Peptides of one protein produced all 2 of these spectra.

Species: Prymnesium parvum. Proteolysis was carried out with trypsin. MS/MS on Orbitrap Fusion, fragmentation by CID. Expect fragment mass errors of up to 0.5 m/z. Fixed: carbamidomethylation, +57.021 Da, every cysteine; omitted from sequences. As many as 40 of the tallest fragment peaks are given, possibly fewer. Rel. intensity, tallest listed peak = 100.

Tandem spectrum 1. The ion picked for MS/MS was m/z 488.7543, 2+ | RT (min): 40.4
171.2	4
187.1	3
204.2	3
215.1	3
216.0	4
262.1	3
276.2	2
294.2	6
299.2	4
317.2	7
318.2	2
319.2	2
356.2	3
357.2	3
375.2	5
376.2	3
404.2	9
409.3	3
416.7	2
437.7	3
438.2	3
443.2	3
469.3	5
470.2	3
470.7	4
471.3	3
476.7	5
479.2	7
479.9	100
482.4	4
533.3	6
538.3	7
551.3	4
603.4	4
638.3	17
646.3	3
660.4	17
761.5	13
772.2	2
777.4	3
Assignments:
b3: 216.0
y2: 262.1
b4-18: 299.2
b4: 317.2
b5-18: 356.2
y3: 375.2
y8^2+: 416.7
b6-18: 469.3
precursor-18^2+: 479.9
y5: 603.4
y6: 660.4
y7: 761.5
Peptide call: SGATGIDLSR (confidence 99%)

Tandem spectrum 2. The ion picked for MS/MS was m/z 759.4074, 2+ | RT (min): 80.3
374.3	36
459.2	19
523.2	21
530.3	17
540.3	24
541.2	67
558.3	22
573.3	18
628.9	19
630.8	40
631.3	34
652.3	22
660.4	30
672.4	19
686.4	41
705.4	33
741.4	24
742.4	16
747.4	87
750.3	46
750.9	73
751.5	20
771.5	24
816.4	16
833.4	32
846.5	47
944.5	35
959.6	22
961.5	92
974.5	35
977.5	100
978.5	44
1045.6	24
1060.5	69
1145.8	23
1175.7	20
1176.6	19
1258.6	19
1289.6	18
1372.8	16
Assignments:
y7^2+: 374.3
y4: 459.2
b5-18: 541.2
y5: 573.3
y6: 660.4
b6: 672.4
y7: 747.4
precursor-18^2+: 750.3
b7: 771.5
y8: 846.5
y9: 959.6
y11: 1175.7
b12: 1258.6
Peptide call: TQLSELVSSNAQLK (confidence 99%)

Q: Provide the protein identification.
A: Ras-GAP domain-containing protein (AB1Y20_012070, A0AB34IN32).